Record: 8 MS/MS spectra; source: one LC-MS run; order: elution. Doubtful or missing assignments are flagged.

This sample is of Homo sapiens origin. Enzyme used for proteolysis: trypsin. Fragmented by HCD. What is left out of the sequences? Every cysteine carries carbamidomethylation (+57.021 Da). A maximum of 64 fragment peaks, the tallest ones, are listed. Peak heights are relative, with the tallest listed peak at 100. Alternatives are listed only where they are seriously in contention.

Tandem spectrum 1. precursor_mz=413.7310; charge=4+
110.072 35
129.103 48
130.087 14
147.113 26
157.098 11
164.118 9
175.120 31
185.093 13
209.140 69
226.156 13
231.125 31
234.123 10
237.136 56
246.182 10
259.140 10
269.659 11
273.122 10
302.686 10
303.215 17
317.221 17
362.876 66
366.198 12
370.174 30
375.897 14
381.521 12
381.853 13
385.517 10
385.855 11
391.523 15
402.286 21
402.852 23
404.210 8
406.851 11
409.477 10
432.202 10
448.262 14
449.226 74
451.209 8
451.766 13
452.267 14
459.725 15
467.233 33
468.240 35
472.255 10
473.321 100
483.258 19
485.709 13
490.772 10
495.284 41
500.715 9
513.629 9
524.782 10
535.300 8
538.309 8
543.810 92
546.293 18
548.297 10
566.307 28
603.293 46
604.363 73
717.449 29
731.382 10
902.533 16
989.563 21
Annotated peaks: y(1)+ +R at 175.12, y(2)+ +K at 303.22, y(3)+ +V at 402.29, y(4)+ +A at 473.32, y(5)+ +M at 604.36, y(5)++ at 302.69, y(6)+ +I at 717.45, y(8)+ +GQ at 902.53, y(8)++ at 451.77, y(9)+ +S at 989.56, y(9)++ at 495.28, y(10)++ +P at 543.81, y(10)+++ at 362.88, y(10)-NH3++ at 535.30, p-NH3++++ at 409.48, internal PS-CO at 157.10, internal PS at 185.09, internal HV-CO at 209.14, internal HV at 237.14, internal SGQ at 273.12, internal PSGQ at 370.17, internal PSGQI at 483.26, imm H at 110.07, y(8)++ 13C at 452.27
Proposed peptide: (ac)-MRHVPSGQIMAVKR
ID confidence: probable

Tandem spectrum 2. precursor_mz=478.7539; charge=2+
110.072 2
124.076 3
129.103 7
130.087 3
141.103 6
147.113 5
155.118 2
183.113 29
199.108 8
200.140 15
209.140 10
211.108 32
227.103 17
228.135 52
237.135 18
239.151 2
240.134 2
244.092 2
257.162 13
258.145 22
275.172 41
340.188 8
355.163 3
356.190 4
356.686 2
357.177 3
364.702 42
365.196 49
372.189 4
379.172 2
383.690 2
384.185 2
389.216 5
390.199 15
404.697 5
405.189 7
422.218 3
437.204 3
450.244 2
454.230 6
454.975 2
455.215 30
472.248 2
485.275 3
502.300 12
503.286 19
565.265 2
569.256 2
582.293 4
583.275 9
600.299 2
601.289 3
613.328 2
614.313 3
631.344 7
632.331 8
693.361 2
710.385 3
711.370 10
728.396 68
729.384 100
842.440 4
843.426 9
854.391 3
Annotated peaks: y(1)+ +K at 147.11, y(2)+ +Q at 275.17, y(3)+ +N(deam) at 390.20, y(4)+ +L at 503.29, y(5)+ +E at 632.33, y(6)+ +P at 729.38, y(6)++ at 365.20, y(7)+ +N at 843.43, y(7)++ at 422.22, b(2)+ +IN at 228.14, b(4)+ +PE at 454.23, y(1)-H2O+ at 129.10, y(1)-NH3+ at 130.09, y(2)-H2O+ at 257.16, y(2)-NH3+ at 258.15, y(3)-H2O+ at 372.19, y(4)-H2O+ at 485.28, y(5)-H2O+ at 614.31, y(6)-H2O+ at 711.37, y(6)-H2O++ at 356.19, y(6)-NH3++ at 356.69, b(2)-NH3+ at 211.11, b(4)-NH3+ at 437.20, a(2)+ at 200.14, internal PE-CO at 199.11, internal PE at 227.10, internal N(deam)Q at 244.09, internal PEL at 340.19, internal LN(deam)Q at 357.18, internal PELN(deam) at 455.22, internal PELN(deam)Q at 583.28
Proposed peptide: INPELN(deam)QK
ID confidence: probable
Not ruled out: IN(deam)PELNQK (outside chance)

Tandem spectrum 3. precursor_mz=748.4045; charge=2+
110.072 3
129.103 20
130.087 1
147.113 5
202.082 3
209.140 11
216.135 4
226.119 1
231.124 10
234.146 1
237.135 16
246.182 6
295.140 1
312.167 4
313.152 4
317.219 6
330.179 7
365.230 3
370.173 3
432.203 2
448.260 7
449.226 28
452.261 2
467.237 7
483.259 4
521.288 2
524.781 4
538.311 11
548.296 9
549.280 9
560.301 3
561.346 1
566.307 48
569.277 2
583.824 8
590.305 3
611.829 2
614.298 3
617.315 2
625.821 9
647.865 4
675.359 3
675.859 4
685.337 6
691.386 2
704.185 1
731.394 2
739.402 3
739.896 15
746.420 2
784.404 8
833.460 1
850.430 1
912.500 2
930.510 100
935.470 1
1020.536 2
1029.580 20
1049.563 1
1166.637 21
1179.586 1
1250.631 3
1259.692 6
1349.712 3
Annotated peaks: y(1)+ +K at 147.11, y(2)+ +V at 246.18, y(3)+ +A at 317.22, y(4)+ +M at 448.26, y(5)+ +I at 561.35, y(7)+ +GQ at 746.42, y(8)+ +S at 833.46, y(9)+ +P at 930.51, y(10)+ +V at 1029.58, y(11)+ +H at 1166.64, y(11)++ at 583.82, b(9)++ at 524.78, b(10)+ +M at 1179.59, b(11)+ +A at 1250.63, b(11)++ at 625.82, y(1)-H2O+ at 129.10, y(1)-NH3+ at 130.09, y(9)-H2O+ at 912.50, p-H2O++ at 739.40, p-NH3++ at 739.90, internal HV-CO at 209.14, internal HV at 237.14, internal PSGQ at 370.17, internal PSGQI at 483.26, internal PSGQIM at 614.30, imm H at 110.07
Proposed peptide: (ac)-MRHVPSGQIMAVK
ID confidence: probable

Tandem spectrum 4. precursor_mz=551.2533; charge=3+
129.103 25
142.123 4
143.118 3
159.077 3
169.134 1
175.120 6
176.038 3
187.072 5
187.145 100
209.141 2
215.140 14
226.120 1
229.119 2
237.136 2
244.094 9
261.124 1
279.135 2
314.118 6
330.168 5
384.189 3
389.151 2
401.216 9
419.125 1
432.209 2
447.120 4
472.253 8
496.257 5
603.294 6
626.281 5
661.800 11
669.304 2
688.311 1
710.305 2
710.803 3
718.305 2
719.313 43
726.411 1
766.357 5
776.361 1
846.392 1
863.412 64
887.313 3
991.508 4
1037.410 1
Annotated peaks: y(1)+ +R at 175.12, y(3)+ +PE at 401.22, y(4)+ +A at 472.25, y(5)+ +M at 603.29, y(6)+ +Y at 766.36, y(7)+ +P at 863.41, y(7)++ at 432.21, y(8)+ +K at 991.51, y(8)++ at 496.26, b(11)++ at 626.28, y(3)-NH3+ at 384.19, y(7)-NH3+ at 846.39, internal DAG at 244.09
Proposed peptide: (carb)-TIDAGCKPYMAPER
ID confidence: favoured
Not ruled out: TIDAGCK(carb)PYMAPER (outside chance)

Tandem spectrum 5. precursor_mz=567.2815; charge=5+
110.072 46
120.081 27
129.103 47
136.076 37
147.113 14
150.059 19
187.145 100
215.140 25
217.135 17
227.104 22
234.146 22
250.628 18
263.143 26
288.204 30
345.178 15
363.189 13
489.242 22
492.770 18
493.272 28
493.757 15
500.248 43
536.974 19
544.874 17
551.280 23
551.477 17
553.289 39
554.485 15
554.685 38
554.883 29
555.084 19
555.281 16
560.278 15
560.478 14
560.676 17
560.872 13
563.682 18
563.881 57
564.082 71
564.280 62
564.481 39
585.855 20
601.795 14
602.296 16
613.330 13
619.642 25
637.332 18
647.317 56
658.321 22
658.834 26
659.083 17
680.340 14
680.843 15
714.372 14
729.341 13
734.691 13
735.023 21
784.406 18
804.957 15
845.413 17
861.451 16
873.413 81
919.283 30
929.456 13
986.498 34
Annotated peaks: y(1)+ +K at 147.11, y(2)+ +S at 234.15, y(3)+ +E at 363.19, y(4)+ +H at 500.25, y(4)++ at 250.63, y(5)+ +L at 613.33, y(7)+ +FT at 861.45, y(9)++ +PF at 553.29, y(15)+++ at 619.64, b(10)++ at 601.80, y(1)-H2O+ at 129.10, y(3)-H2O+ at 345.18, p-CH4SO^5 at 554.49, p-H2O^5 at 563.68, p-NH3^5 at 563.88, imm H at 110.07, imm F at 120.08, imm Y at 136.08, p-CH4SO^5 13C at 554.69, p-CH4SO^5 13C2 at 554.88, p-CH4SO^5 13C3 at 555.08, p-NH3^5 13C at 564.08, p-NH3^5 13C2 at 564.28, p-NH3^5 13C3 at 564.48, b(10)++ 13C at 602.30
Proposed peptide: NSKERPTYPELM(ox)QHPFFTLHESK
ID confidence: probable

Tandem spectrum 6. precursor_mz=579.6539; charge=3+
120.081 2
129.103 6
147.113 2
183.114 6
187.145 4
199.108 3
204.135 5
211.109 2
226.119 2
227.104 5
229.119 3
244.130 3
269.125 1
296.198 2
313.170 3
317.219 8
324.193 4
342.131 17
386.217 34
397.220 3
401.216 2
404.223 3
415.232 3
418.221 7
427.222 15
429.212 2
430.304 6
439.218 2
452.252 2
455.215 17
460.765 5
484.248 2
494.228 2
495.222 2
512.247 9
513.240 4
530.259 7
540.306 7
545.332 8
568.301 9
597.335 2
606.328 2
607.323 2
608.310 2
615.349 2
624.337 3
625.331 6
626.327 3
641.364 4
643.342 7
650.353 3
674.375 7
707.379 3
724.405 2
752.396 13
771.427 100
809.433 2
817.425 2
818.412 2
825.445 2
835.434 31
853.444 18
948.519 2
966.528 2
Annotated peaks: y(1)+ +K at 147.11, y(2)+ +G at 204.14, y(3)+ +L at 317.22, y(4)+ +I at 430.30, y(5)+ +D at 545.33, y(6)+ +E at 674.38, y(7)+ +P at 771.43, y(7)++ at 386.22, y(13)++ at 707.38, b(2)+ +(pyro)-QV at 211.11, b(3)+ +I at 324.19, b(4)+ +D at 439.22, b(6)+ +KG at 624.34, b(7)+ +Q at 752.40, b(8)+ +T at 853.44, b(8)++ at 427.22, b(9)+ +I at 966.53, y(1)-H2O+ at 129.10, y(12)-NH3++ at 641.36, b(6)-H2O+ at 606.33, b(8)-H2O+ at 835.43, b(8)-H2O++ at 418.22, b(9)-H2O+ at 948.52, a(2)+ at 183.11, a(3)+ at 296.20, a(7)+ at 724.41, a(8)+ at 825.45, internal PE-CO at 199.11, internal PE at 227.10, internal ID at 229.12, internal DK at 244.13, internal PED at 342.13, internal KGQT at 415.23, internal DKGQ at 429.21, internal IPED at 455.22, internal PEDIL at 568.30
Proposed peptide: (pyro)-QVIDKGQTIPEDILGK
ID confidence: secure

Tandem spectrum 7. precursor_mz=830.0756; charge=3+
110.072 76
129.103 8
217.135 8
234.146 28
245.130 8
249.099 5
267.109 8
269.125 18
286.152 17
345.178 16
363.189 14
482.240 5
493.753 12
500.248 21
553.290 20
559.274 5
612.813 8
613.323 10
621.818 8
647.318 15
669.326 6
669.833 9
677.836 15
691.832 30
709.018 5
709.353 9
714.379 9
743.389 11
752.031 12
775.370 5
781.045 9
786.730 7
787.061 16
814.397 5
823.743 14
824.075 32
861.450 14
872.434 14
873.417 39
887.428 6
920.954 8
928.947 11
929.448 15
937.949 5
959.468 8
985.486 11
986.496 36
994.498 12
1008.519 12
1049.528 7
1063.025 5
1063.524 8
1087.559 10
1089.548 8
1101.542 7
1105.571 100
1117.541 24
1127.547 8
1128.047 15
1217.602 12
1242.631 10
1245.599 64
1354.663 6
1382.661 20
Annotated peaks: y(2)+ +SK at 234.15, y(3)+ +E at 363.19, y(4)+ +H at 500.25, y(6)+ +TL at 714.38, y(7)+ +F at 861.45, y(8)+ +F at 1008.52, y(9)+ +P at 1105.57, y(9)++ at 553.29, y(10)+ +H at 1242.63, y(10)++ at 621.82, y(14)++ at 872.43, y(15)++ +P at 920.95, y(18)++ +PTY at 1101.54, y(19)+++ +R at 786.73, b(2)+ +ER at 286.15, b(5)+ +PTY at 647.32, b(7)+ +PE at 873.42, b(8)+ +L at 986.50, b(8)++ at 493.75, b(9)+ +M at 1117.54, b(9)++ at 559.27, b(10)+ +Q at 1245.60, b(11)+ +H at 1382.66, b(11)++ at 691.83, b(14)++ +PFF at 887.43, b(15)++ +T at 937.95, b(16)++ +L at 994.50, b(17)++ +H at 1063.03, b(18)++ +E at 1127.55, y(1)-H2O+ at 129.10, y(3)-H2O+ at 345.18, y(4)-H2O+ at 482.24, y(9)-H2O+ at 1087.56, y(10)-H2O++ at 612.81, b(2)-NH3+ at 269.13, b(15)-H2O++ at 928.95, b(16)-H2O++ at 985.49, a(9)+ at 1089.55, a(10)+ at 1217.60, a(11)+ at 1354.66, p-H2O+++ at 823.74, p-NH3+++ at 824.08, internal PF-CO at 217.14, internal PF at 245.13, internal HE-H2O at 249.10, internal HE at 267.11, internal PFFTLH at 743.39, imm H at 110.07, y(19)+++ 13C at 787.06, b(15)-H2O++ 13C at 929.45, b(17)++ 13C at 1063.52, b(18)++ 13C at 1128.05
Proposed peptide: ERPTYPELMQHPFFTLHESK picked at isotope +1
ID confidence: probable

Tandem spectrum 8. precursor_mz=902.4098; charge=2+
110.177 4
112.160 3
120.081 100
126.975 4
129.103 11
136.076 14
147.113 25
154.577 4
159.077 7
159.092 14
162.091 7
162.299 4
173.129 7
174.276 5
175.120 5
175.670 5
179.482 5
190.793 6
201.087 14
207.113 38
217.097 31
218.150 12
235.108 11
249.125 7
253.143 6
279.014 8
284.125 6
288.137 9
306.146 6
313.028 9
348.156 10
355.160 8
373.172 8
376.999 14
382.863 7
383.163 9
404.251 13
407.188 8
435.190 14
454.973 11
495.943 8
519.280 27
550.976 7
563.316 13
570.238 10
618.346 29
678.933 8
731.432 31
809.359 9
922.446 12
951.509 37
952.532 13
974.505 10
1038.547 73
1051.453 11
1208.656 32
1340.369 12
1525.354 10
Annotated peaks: y(1)+ +K at 147.11, y(2)+ +A at 218.15, y(4)+ +SV at 404.25, y(5)+ +D at 519.28, y(6)+ +V at 618.35, y(7)+ +L at 731.43, y(9)+ +GY at 951.51, y(10)+ +S at 1038.55, y(12)+ +GI at 1208.66, y(1)-H2O+ at 129.10, internal DSVA at 373.17, imm F at 120.08, imm Y at 136.08
Proposed peptide: (ac)-MCDFGISGYLVDSVAK
ID confidence: probable